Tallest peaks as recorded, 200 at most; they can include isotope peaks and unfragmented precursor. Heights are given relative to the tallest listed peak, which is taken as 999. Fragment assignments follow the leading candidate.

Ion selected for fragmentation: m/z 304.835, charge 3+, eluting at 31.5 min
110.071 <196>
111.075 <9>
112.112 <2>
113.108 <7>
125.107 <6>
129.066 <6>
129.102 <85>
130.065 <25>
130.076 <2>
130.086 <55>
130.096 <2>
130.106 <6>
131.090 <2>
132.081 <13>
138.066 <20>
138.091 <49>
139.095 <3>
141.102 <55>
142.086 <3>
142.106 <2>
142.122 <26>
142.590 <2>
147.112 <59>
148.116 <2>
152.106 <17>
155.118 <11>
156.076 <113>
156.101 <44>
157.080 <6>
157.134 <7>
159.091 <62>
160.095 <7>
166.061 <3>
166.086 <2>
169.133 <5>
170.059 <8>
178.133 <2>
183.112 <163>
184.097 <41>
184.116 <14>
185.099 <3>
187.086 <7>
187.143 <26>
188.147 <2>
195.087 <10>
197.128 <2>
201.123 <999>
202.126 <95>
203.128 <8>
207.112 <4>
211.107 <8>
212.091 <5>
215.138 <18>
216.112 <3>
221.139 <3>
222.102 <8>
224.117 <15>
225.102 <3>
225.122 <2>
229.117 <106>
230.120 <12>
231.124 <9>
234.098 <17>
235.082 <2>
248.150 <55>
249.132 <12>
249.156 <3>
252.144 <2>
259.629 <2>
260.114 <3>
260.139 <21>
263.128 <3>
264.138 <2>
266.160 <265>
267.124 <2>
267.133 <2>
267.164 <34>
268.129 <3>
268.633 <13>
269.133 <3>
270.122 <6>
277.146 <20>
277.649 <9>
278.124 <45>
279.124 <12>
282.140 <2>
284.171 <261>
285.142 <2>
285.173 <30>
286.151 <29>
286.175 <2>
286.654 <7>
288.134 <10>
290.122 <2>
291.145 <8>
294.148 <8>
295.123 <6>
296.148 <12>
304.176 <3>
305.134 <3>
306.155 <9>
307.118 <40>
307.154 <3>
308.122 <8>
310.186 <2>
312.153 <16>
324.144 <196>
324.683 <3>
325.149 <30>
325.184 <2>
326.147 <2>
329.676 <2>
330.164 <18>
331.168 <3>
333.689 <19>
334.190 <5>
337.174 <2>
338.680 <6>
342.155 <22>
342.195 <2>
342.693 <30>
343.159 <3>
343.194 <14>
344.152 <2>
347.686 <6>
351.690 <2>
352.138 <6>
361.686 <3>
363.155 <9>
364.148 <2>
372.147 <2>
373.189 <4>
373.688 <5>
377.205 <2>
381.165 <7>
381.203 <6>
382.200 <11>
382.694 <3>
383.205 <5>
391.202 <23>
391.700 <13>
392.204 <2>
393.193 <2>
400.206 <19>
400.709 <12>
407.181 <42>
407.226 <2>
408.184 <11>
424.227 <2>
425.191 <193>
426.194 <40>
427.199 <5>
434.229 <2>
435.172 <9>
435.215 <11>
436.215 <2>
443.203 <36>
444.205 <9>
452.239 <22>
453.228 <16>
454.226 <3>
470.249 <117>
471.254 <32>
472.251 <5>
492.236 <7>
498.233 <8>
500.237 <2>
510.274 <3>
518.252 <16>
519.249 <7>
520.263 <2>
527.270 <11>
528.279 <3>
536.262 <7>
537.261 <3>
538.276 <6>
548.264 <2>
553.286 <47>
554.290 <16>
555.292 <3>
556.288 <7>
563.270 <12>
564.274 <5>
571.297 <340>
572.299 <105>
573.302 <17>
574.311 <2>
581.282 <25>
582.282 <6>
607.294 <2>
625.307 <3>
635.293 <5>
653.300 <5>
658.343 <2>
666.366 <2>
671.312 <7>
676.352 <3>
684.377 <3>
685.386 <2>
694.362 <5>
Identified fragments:
147.112 y1+
284.171 y2+
470.249 y3+
571.297 y4+
286.151 y4++
684.377 y5+
342.693 y5++
400.206 y6++
229.117 b2+
129.102 y1-H2O+
130.086 y1-NH3+
266.160 y2-H2O+
452.239 y3-H2O+
553.286 y4-H2O+
277.146 y4-H2O++
666.366 y5-H2O+
333.689 y5-H2O++
391.202 y6-H2O++
211.107 b2-H2O+
212.091 b2-NH3+
201.123 a2+
187.143 LT-CO internal
197.128 LT-H2O internal
215.138 LT internal
260.139 TW-CO internal
270.122 TW-H2O internal
288.134 TW internal
296.148 WH-CO internal
312.153 N[+0.9840]LT-H2O internal
324.144 WH internal
330.164 N[+0.9840]LT internal
407.181 TWH-H2O internal
425.191 TWH internal
538.276 LTWH internal
110.071 immonium H
159.091 immonium W
111.075 immonium H iso1
131.090 y1-NH3+ iso1
148.116 y1+ iso1
160.095 immonium W iso1
188.147 LT-CO internal iso1
202.126 a2+ iso1
203.128 a2+ iso2
230.120 b2+ iso1
267.164 y2-H2O+ iso1
277.649 y4-H2O++ iso1
285.173 y2+ iso1
286.175 y2+ iso2
286.654 y4++ iso1
325.149 WH internal iso1
331.168 N[+0.9840]LT internal iso1
334.190 y5-H2O++ iso1
343.194 y5++ iso1
391.700 y6-H2O++ iso1
392.204 y6-H2O++ iso2
400.709 y6++ iso1
408.184 TWH-H2O internal iso1
426.194 TWH internal iso1
427.199 TWH internal iso2
471.254 y3+ iso1
554.290 y4-H2O+ iso1
555.292 y4-H2O+ iso2
572.299 y4+ iso1
573.302 y4+ iso2
574.311 y4+ iso3
685.386 y5+ iso1
First choice: IN[+0.9840]LTWHK, probability 99%
Formula: C43H65N11O11 | Calculated monoisotopic mass: 911.4865 Da | Share of listed intensity explained: 74% | Backbone bonds with an ion: 6 of 6 | Neutral mass: 911.483 Da

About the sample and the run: The sample was sourced from Homo sapiens. Digestion of the proteins employed trypsin. The spectra were recorded with HCD fragmentation.